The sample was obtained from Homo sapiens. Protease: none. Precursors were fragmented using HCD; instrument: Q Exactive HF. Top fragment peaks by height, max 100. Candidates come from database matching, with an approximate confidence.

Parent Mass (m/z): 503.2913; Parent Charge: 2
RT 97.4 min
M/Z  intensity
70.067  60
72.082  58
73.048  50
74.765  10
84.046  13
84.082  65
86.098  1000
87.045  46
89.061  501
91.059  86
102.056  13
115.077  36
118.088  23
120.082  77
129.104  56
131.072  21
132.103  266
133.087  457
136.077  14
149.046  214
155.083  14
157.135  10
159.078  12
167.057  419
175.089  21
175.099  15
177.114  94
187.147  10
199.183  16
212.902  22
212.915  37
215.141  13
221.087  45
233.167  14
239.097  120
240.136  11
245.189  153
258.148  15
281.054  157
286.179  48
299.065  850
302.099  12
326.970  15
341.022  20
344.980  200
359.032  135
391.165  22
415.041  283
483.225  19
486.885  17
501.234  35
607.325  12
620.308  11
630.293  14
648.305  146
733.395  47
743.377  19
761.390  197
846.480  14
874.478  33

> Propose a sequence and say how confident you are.
KEGADFILL (firm)

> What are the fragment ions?
86.098,L/I immonium
132.103,y1
761.390,b7
245.189,y2
648.305,b6
120.082,F immonium
84.082,K-NH3 immonium
733.395,a7
501.234,b5
874.478,b8
391.165,internal-GADF
743.377,b7-H2O
483.225,b5-H2O
258.148,b2
630.293,b6-H2O
846.480,a8
84.046,E-H2O immonium
102.056,E immonium
620.308,a6
240.136,b2-H2O